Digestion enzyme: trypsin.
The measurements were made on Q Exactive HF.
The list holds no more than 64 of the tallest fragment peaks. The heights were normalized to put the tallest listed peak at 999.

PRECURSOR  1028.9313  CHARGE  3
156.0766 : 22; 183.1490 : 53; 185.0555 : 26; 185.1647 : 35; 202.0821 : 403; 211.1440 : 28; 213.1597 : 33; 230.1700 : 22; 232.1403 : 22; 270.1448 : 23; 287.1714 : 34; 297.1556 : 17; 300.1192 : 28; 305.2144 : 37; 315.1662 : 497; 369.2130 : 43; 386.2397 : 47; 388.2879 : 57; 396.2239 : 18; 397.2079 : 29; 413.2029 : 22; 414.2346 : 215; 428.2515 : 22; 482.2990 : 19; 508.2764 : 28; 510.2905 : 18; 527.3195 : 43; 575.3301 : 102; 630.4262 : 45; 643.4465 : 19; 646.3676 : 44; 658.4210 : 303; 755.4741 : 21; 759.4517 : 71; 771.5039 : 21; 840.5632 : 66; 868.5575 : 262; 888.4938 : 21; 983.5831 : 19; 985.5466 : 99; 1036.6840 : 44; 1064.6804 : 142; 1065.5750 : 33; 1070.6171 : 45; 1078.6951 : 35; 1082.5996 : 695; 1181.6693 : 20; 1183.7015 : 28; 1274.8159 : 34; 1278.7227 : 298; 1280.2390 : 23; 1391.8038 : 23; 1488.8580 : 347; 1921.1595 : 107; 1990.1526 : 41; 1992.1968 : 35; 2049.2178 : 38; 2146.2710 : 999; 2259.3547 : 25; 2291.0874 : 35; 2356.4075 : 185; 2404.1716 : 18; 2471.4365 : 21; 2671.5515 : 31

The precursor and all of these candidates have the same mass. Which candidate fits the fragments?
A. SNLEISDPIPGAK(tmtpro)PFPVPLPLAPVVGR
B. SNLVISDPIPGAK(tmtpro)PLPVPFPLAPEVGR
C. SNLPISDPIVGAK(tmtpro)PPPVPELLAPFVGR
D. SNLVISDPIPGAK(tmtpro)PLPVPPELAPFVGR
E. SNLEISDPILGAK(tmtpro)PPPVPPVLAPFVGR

Answer: D
Series b and y, matched ions: 5 for A, 19 for B, 11 for C, 23 for D and 6 for E.

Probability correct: 99%
Peak labels: 183.1490: internal PI-CO | 185.0555: b2-NH3+ | 185.1647: internal LV-CO | 202.0821: b2+ | 211.1440: internal PI | 213.1597: internal LV | 232.1403: y2+ | 287.1714: a3+ | 297.1556: b3-H2O+ | 300.1192: internal SDP | 305.2144: whole tag | 315.1662: b3+ | 386.2397: a4+ | 396.2239: b4-H2O+ | 397.2079: b4-NH3+ | 413.2029: internal ISDP | 414.2346: b4+ | 508.2764: internal PPELA | 510.2905: b5-NH3+ | 527.3195: b5+ | 575.3301: y5+ | 643.4465: internal K(tmtpro)PL | 646.3676: y6+ | 658.4210: internal PGAK(tmtpro) | 755.4741: internal PGAK(tmtpro)P | 759.4517: y7+ | 868.5575: internal PIPGAK(tmtpro) | 888.4938: y8+ | 985.5466: y9+ | 1065.5750: y10-NH3+ | 1082.5996: y10+ | 1181.6693: y11+ | 1278.7227: y12+ | 1391.8038: y13+ | 1488.8580: y14+ | 1921.1595: y15+ | 1992.1968: y16+ | 2049.2178: y17+ | 2146.2710: y18+ | 2259.3547: y19+ | 2356.4075: y20+ | 2471.4365: y21+ | 2671.5515: y23+